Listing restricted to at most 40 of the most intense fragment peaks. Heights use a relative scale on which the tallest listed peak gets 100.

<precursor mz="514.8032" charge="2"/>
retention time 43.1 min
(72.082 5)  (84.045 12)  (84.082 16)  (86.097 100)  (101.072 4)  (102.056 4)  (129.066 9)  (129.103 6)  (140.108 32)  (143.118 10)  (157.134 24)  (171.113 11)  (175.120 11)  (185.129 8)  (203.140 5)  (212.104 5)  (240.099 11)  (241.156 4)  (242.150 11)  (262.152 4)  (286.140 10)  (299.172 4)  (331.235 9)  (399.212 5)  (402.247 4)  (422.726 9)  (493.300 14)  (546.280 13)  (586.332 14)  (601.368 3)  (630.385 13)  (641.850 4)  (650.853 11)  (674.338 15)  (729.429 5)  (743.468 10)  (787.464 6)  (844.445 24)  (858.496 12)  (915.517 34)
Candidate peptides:
1) IGDLDK(prop)K(prop)K	tentative, 50%
2) IGDLDK(prop)KK(prop)	tentative, 40%
Same sequence; the site is what is uncertain.
Protein's organism: Homo sapiens | Precursor neutral mass: 1027.592 Da
Annotated peaks (first sequence): 84.082 = imm(K-NH3), 86.097 = imm(L/I), 129.103 = y1-H2O, 143.118 = a2, 171.113 = b2, 286.140 = b3, 331.235 = y2, 630.385 = y4, 743.468 = y5, 858.496 = y6, 915.517 = y7

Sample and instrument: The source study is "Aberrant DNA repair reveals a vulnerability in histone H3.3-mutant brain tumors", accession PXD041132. The sample is from Homo sapiens. Sample details: strain: U2OS; material: cells (histone gel bands from total extract). Cleavage enzyme: trypsin. The fragmentation method was HCD, and the measurements were made on Q Exactive HF.